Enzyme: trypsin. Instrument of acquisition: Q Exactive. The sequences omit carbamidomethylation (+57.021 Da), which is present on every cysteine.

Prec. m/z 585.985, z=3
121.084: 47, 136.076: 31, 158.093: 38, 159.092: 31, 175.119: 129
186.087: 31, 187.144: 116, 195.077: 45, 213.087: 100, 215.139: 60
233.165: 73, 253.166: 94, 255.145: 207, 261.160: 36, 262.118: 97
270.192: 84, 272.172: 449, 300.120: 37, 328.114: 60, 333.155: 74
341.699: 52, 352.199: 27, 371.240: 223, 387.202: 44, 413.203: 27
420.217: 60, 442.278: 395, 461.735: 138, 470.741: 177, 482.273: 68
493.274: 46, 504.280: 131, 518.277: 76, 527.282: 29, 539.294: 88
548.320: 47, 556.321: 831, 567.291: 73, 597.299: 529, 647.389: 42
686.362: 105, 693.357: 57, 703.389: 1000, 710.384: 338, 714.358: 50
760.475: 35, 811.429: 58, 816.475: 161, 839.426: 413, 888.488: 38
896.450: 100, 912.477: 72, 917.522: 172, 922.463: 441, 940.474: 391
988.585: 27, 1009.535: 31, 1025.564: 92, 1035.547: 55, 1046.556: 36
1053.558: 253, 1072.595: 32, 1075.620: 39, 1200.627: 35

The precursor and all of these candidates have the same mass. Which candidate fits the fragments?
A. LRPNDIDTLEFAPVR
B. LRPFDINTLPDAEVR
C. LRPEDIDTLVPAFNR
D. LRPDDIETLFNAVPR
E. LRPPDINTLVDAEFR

Answer: D, LRPDDIETLFNAVPR. Compare the matched b and y ions: 5 for A, 3 for B, 12 for C, 22 for D and 2 for E.

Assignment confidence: 0.99
Marked peaks: 175.119 (y1), 272.172 (y2), 371.240 (y3), 442.278 (y4), 556.321 (y5), 703.389 (y6), 352.199 (y6++), 816.475 (y7), 917.522 (y8), 1046.556 (y9), 270.192 (b2), 482.273 (b4), 597.299 (b5), 710.384 (b6), 839.426 (b7), 420.217 (b7++), 940.474 (b8), 470.741 (b8++), 1053.558 (b9), 527.282 (b9++), 1200.627 (b10), 693.357 (b12++), 158.093 (y1-NH3), 255.145 (y2-NH3), 539.294 (y5-NH3), 686.362 (y6-NH3), 253.166 (b2-NH3), 922.463 (b8-H2O), 461.735 (b8-H2O++), 1035.547 (b9-H2O), 518.277 (b9-H2O++), 811.429 (a7), 912.477 (a8), 1025.564 (a9), 186.087 (internal NA), 187.144 (internal TL-CO), 213.087 (internal PD), 215.139 (internal TL), 233.165 (internal LF-CO), 261.160 (internal LF), 262.118 (internal FN), 328.114 (internal PDD), 333.155 (internal FNA)